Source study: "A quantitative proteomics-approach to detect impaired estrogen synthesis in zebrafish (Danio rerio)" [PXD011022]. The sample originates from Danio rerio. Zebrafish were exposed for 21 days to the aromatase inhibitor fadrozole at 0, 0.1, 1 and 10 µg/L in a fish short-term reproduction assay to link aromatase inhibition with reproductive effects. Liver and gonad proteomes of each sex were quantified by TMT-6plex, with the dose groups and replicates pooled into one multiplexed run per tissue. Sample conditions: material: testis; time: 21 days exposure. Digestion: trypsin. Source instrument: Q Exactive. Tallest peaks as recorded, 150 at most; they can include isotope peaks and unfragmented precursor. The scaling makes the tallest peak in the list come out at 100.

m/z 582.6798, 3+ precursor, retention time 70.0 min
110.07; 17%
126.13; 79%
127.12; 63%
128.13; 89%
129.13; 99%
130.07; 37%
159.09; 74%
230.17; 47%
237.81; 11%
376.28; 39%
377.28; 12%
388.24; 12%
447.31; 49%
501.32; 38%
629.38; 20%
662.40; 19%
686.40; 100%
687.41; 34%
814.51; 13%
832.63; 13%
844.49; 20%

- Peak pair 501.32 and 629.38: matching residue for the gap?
  Measured gap 128.06 versus residue mass 128.06: a match to glutamine (Q).

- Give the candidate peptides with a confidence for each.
  (tmt)-GTLQGWVLSQAK(tmt)
Confidence: 99%
Runners-up: nothing close

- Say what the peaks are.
  y1+ = 376.28 | y2+ = 447.31 | y4+ = 662.40 | b2+ = 388.24 | b3+ = 501.32 | b4+ = 629.38 | b5+ = 686.40 | imm W = 159.09 | cleaved tag = 230.17 | tag reporter = 126.13 | tag reporter = 127.12 | tag reporter = 128.13 | tag reporter = 129.13 | y1+ isotope = 377.28 | b5+ isotope = 687.41

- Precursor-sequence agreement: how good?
  The expected m/z is 582.6820, making the error -3.8 ppm.

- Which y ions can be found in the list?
  y1, y2 and y4.